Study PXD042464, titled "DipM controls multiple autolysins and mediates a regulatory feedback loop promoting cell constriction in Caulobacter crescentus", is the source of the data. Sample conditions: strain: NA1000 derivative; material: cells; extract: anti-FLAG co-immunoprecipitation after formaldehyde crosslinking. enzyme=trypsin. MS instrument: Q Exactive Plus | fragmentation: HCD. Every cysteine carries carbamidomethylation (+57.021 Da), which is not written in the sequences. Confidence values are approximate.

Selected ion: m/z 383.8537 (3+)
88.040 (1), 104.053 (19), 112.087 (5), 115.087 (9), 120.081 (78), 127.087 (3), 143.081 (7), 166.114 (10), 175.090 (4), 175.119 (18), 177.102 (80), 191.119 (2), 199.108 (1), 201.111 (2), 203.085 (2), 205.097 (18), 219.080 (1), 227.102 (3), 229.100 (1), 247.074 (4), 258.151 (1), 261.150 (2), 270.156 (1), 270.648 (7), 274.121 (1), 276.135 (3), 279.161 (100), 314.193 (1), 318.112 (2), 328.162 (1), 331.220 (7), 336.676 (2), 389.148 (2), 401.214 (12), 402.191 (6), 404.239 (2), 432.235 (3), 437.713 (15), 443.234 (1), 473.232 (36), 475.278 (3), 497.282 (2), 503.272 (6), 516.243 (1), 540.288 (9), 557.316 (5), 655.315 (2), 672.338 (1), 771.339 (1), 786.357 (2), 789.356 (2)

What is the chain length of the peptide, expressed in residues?
Residues: 10.

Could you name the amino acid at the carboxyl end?
That is arginine (R).

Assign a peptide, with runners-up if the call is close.
GFAAMDPERR
Reliability: very high, 99%
Not ruled out: none close

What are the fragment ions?
175.119 = y1 | 331.220 = y2 | 166.114 = y2^2+ | 557.316 = y4 | 279.161 = y4^2+ | 672.338 = y5 | 336.676 = y5^2+ | 402.191 = y6^2+ | 437.713 = y7^2+ | 473.232 = y8^2+ | 205.097 = b2 | 276.135 = b3 | 314.193 = y2-17 | 443.234 = y3-17 | 540.288 = y4-17 | 270.156 = y4-18^2+ | 270.648 = y4-17^2+ | 655.315 = y5-17 | 328.162 = y5-17^2+ | 786.357 = y6-17 | 177.102 = a2 | 115.087 = int(AA-28) | 143.081 = int(AA) | 175.090 = int(AM-28) | 199.108 = int(PE-28) | 203.085 = int(AM) | 219.080 = int(MD-28) | 227.102 = int(PE) | 247.074 = int(MD) | 274.121 = int(AAM) | 318.112 = int(AMD) | 389.148 = int(AAMD) | 88.040 = immonium D | 104.053 = immonium M | 112.087 = immonium R-17 | 120.081 = immonium F

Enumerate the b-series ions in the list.
b2 and b3.

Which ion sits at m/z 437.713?
Peak at m/z 437.713, assigned y7^2+: the last 7 residues (AMDPERR), charge 2+.